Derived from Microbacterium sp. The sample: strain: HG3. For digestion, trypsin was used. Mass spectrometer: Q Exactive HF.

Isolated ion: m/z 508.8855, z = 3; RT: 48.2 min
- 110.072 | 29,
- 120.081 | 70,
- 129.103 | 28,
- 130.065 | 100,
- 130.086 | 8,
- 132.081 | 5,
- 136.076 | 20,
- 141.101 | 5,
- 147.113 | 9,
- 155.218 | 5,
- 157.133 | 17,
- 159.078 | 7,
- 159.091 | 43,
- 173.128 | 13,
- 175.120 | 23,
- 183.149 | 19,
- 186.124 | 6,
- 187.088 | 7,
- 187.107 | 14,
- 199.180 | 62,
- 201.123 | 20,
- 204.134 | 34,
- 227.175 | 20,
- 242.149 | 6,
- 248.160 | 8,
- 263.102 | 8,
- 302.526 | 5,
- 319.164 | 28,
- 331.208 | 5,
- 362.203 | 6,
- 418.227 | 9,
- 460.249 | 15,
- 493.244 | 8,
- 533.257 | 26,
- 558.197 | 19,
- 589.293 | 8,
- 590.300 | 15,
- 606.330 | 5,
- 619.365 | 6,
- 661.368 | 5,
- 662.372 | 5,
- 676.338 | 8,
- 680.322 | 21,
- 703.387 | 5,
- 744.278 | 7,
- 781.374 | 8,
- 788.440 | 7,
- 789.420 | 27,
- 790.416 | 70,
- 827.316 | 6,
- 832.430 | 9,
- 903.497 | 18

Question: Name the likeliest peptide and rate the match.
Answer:
#1 HM[Oxidation]GTDWTFDVDGK: 99%

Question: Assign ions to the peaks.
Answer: {"y1+ +K": 147.113, "y2+ +G": 204.134, "y3+ +D": 319.164, "y4+ +V": 418.227, "y5+ +D": 533.257, "y6+ +F": 680.322, "y7+ +T": 781.374, "b5+": 558.197, "b6+ +W": 744.278, "y1-H2O+": 129.103, "y1-NH3+": 130.086, "y2-H2O+": 186.124, "y2-NH3+": 187.107, "b7-H2O+": 827.316, "immonium H": 110.072, "immonium F": 120.081, "immonium W": 159.091}

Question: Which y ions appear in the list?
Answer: y1, y2, y3, y4, y5, y6 and y7.

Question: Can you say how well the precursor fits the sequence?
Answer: The calculated m/z is 508.8856, so the error is -0.3 ppm.

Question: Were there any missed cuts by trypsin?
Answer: None.